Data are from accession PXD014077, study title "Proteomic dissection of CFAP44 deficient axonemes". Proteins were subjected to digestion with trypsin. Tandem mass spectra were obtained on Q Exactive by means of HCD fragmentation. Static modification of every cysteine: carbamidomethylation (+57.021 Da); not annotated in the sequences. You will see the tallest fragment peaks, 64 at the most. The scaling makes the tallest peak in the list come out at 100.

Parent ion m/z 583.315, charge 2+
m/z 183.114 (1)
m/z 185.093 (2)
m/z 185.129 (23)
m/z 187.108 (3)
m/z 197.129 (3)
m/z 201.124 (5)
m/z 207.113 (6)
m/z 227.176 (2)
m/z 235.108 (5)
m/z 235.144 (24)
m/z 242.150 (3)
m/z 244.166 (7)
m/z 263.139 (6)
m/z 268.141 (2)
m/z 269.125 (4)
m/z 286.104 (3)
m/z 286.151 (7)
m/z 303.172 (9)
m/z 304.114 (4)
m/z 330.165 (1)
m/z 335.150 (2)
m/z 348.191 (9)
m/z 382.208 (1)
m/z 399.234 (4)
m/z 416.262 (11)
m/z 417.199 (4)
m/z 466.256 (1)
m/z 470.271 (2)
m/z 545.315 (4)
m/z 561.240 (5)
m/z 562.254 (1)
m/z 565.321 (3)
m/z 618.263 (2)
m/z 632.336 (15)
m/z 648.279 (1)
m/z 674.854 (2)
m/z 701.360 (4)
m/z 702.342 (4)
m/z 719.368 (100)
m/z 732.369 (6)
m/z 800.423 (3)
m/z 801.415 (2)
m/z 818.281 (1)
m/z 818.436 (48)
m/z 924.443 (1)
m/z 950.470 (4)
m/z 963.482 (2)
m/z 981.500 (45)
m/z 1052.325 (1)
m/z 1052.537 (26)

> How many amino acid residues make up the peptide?
A total of 10 residues.

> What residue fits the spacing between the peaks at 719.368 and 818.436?
The residue matching the gap of 99.068 is valine (V), residue mass 99.068.

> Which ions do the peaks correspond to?
- y3 +LQR, 416.262
- y5 +SE, 632.336
- y6 +S, 719.368
- y7 +V, 818.436
- y8 +Y, 981.500
- y9 +A, 1052.537
- b2 +IA, 185.129
- b3 +Y, 348.191
- y2-NH3, 286.151
- y3-NH3, 399.234
- y6-H2O, 701.360
- y6-NH3, 702.342
- y7-H2O, 800.423
- y7-NH3, 801.415
- y8-H2O, 963.482
- internal VS, 187.108
- internal AY-CO, 207.113
- internal AY, 235.108
- internal YV-CO, 235.144
- internal LQ, 242.150
- internal YV, 263.139
- internal SSE-H2O, 286.104
- internal SSE, 304.114
- internal SEL, 330.165
- internal SSEL, 417.199

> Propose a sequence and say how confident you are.
IAYVSSELQR [99%]

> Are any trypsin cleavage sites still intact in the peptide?
None were missed.

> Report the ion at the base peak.
The ion at m/z 719.368 is y6, corresponding to the last 6 residues (SSELQR), charge 1+.